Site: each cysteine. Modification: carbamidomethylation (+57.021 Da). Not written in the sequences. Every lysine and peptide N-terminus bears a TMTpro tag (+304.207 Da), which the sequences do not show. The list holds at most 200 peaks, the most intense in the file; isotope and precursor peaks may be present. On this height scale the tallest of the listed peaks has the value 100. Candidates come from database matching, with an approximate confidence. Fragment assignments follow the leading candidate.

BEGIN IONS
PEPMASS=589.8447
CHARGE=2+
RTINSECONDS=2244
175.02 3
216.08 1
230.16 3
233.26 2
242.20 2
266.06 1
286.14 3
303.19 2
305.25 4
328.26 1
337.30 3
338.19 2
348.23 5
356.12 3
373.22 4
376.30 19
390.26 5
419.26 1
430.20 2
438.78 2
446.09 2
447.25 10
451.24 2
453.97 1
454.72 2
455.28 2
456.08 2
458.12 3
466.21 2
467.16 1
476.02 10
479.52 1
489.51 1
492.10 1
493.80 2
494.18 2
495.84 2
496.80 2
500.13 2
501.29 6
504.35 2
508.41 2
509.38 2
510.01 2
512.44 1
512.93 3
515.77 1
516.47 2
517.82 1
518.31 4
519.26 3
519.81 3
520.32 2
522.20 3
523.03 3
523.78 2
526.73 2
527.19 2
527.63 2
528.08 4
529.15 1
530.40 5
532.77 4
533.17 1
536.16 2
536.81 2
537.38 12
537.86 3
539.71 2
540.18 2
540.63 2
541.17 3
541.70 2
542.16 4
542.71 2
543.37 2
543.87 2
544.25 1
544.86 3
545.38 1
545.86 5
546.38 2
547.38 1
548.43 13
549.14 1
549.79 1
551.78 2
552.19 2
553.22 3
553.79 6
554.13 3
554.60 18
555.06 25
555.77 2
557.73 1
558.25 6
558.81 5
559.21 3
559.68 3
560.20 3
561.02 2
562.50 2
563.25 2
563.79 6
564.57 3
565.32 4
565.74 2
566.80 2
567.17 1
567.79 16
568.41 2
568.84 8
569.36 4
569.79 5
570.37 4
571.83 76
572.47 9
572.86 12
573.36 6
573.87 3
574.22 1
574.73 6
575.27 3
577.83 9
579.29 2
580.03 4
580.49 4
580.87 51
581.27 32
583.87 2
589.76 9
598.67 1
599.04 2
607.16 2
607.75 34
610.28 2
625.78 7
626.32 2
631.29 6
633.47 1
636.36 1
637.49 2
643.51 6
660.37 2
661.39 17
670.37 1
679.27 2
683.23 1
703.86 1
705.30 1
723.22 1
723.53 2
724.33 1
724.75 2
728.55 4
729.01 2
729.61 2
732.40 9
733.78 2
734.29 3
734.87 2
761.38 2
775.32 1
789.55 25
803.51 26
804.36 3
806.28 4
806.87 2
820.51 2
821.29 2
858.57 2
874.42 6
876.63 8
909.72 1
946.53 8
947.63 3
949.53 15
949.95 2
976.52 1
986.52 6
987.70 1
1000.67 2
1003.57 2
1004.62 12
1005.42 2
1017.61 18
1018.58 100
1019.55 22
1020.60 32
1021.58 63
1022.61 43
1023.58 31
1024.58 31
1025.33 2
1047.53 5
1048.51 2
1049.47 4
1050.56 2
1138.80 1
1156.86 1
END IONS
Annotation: y2 303.19, y3 390.26, y4 518.31, y6 732.40, y7 803.51, b1 376.30, b2 447.25, b3 548.43, b4 661.39, b5 789.55, b6 876.63, b7 1004.62, y3-NH3 373.22, y4-NH3 501.29, b3-H2O 530.40, b4-H2O 643.51, b6-H2O 858.57, prec-H2O++ 580.87, y7 iso1 804.36, b7 iso1 1005.42
Matches:
- AATIQSQR | confident, 99%
Elemental formula: C43[13C]7H88N14[15N]2O16; Calculated monoisotopic mass: 1177.6740 Da; Precursor neutral mass: 1177.675 Da; Residues the ladder does not order: none

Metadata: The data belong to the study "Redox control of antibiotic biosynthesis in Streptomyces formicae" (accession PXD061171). Species sampled: Streptomyces formicae. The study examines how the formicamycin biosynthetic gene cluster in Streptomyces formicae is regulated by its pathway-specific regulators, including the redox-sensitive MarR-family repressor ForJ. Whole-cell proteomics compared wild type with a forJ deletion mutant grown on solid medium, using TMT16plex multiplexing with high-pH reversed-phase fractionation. Conditions of this sample: material: whole-cell biomass; medium: SFM agar; time: 5 days growth. Protease for the digest: trypsin. Fragment spectra were generated by CID and measured on Orbitrap Eclipse. Fragments were measured at unit resolution, so match them within 0.5 m/z.